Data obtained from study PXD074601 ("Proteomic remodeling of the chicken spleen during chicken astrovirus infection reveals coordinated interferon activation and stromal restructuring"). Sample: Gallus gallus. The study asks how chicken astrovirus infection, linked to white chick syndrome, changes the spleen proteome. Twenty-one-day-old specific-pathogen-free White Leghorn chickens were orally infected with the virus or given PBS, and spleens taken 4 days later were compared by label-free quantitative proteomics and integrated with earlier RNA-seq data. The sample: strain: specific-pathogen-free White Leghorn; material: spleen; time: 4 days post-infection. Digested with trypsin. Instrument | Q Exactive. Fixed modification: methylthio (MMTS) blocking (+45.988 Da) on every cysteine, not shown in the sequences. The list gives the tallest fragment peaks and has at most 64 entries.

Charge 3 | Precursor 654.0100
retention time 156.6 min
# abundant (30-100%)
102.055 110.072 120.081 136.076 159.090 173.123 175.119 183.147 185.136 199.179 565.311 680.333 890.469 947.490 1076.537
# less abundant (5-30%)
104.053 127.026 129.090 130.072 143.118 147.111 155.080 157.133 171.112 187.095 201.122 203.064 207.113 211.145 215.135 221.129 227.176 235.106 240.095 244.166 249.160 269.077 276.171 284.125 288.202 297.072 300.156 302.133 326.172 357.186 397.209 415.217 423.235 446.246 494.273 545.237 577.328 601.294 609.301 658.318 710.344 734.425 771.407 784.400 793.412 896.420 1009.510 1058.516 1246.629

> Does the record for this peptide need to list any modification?
No, none.

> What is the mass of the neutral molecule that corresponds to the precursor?
Mass (neutral) 1959.008 Da, computed as (m/z − 1.00728) × 3.

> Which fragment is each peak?
680.333  y(6)
120.081  Imm-F
565.311  y(5)
199.179  a(2)
947.490  y(9)
175.119  y(1)
890.469  y(8)
1076.537  y(10)
159.090  Imm-W
102.055  Imm-E
793.412  y(7)
143.118  internal-GI-CO
201.122  internal-IS
227.176  b(2)
494.273  y(4)
423.235  y(3)
1246.629  y(12)
155.080  internal-GP
171.112  internal-GI
130.072  y(2)-NH3^2
1058.516  y(10)-H2O
771.407  b(7)
302.133  internal-SDV
415.217  internal-ISDV
326.172  internal-PID
284.125  internal-EGP
211.145  internal-PI
397.209  y(7)^2
276.171  y(2)
300.156  internal-GIE
203.064  internal-SD

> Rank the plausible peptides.
1. LISDVWGIEGPIDAAFTR (0.99)

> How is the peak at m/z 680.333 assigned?
m/z 680.333: y(6), the last 6 residues (DAAFTR), charge 1+.

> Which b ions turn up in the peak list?
b2 and b7.

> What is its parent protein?
Vitronectin (VTN, O12945), residues 193 to 210.